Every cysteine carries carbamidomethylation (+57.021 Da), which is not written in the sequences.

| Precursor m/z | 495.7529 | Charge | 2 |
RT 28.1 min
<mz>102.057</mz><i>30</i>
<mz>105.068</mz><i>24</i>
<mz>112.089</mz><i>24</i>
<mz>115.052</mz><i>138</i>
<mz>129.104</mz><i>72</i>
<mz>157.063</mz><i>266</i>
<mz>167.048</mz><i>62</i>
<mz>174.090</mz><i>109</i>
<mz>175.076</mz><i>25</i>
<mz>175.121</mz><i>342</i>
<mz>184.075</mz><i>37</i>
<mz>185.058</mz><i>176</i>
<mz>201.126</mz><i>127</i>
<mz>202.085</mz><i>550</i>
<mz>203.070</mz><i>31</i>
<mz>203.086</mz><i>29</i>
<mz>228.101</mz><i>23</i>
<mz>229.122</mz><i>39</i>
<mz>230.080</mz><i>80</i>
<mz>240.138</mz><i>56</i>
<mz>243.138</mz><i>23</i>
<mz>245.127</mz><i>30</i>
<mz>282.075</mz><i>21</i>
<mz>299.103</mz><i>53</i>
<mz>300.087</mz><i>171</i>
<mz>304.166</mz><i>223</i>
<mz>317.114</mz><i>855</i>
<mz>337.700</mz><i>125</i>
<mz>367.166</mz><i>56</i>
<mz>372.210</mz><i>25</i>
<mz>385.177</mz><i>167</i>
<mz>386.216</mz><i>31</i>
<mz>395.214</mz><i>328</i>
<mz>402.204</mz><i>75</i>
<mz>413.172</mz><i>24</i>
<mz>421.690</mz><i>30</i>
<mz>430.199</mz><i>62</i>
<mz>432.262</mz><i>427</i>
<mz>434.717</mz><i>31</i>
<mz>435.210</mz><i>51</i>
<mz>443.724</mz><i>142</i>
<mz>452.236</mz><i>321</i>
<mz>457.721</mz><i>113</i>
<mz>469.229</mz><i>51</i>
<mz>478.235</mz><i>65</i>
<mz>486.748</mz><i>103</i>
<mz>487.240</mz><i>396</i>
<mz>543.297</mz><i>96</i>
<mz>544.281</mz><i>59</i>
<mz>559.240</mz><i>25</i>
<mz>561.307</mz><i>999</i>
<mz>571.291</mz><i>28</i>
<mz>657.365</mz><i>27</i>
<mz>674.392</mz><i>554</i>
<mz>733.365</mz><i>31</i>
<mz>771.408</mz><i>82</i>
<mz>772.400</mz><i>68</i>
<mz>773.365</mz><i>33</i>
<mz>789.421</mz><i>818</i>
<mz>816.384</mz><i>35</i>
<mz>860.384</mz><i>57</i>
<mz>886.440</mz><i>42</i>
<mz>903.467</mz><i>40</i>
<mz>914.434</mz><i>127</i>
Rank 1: SNDIEKER
Probability: 99%
Modifications: none
Formula: C39H67N13O17
Theoretical neutral mass: 989.4778 Da
Error: +13.6 ppm
Matched intensity: 82%
Cleavages seen: 7 of 7
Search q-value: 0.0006
Neutral mass: 989.491 Da
Order not fixed by the main ion series: none
Annotation: 175.12 (y1); 304.17 (y2); 432.26 (y3); 561.31 (y4); 674.39 (y5); 337.70 (y5(2+)); 789.42 (y6); 395.21 (y6(2+)); 903.47 (y7); 452.24 (y7(2+)); 202.09 (b2); 317.11 (b3); 430.20 (b4); 559.24 (b5); 816.38 (b7); 543.30 (y4-H2O); 544.28 (y4-NH3); 657.37 (y5-NH3); 771.41 (y6-H2O); 772.40 (y6-NH3); 886.44 (y7-NH3); 443.72 (y7-NH3(2+)); 184.08 (b2-H2O); 185.06 (b2-NH3); 299.10 (b3-H2O); 300.09 (b3-NH3); 413.17 (b4-NH3); 174.09 (a2); 402.20 (a4); 486.75 (p-H2O(2+)); 487.24 (p-NH3(2+)); 201.13 (internal DI-CO); 229.12 (internal DI); 230.08 (internal ND); 243.14 (internal IE); 102.06 (immonium E); 112.09 (immonium R-NH3); 203.09 (b2 iso1)

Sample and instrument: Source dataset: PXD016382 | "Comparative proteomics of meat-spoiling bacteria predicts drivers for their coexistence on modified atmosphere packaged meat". Experimental condition: material: bacterial cells; medium: meat simulation medium; time: exponential growth phase. Protease used: trypsin. Instrument: Q Exactive HF-X; fragmentation: HCD.